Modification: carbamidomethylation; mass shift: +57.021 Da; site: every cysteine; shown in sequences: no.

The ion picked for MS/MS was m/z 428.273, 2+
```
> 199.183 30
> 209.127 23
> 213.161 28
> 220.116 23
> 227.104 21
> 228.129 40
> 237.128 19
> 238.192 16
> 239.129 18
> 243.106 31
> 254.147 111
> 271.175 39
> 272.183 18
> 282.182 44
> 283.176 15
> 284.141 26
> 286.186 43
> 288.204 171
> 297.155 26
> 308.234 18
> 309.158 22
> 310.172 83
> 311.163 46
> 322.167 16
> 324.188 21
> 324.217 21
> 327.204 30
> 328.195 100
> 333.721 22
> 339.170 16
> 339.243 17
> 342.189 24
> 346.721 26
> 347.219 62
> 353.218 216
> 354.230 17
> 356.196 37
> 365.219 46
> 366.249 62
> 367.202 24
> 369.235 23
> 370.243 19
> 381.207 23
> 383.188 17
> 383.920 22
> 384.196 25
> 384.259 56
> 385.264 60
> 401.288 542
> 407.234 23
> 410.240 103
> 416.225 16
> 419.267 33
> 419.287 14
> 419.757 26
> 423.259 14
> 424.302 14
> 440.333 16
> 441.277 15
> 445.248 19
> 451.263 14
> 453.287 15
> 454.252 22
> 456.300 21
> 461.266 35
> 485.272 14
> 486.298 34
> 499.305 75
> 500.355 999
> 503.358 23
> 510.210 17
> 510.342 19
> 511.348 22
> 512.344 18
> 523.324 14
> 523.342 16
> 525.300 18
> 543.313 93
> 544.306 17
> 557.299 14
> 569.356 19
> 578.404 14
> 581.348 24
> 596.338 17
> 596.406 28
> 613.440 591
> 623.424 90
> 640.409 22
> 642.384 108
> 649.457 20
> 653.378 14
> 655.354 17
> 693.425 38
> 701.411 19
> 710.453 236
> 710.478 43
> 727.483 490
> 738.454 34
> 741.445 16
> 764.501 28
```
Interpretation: GANLVLLR
Conf.: 0.70
Next best: GANLVLIR (prob. 0.30)
The sequence fits with Ile and with Leu.
Precursor neutral mass: 854.531 Da
Ions assigned (best match): 500.36 = y4 | 613.44 = y5 | 401.29 = y3 | 727.48 = y6 | 710.45 = y6-NH3 | 288.20 = y2 | 384.26 = y3-NH3 | 271.18 = y2-NH3 | 356.20 = b4 | 419.27 = p-H2O(2+) | 243.11 = b3 | 327.20 = internal NLV | 213.16 = internal LV | 419.76 = p-NH3(2+) | 339.17 = b4-NH3

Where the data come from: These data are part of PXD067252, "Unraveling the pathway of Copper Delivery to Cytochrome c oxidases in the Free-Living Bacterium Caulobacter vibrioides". This one is from Caulobacter vibrioides NA1000. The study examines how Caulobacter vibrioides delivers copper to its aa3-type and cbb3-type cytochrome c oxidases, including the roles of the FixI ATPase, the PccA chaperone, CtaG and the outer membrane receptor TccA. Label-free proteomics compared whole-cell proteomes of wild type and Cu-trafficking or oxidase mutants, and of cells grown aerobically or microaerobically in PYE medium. Recorded for this sample: strain: NA1000; material: whole cells. Protease used: trypsin. Data acquired on timsTOF Pro.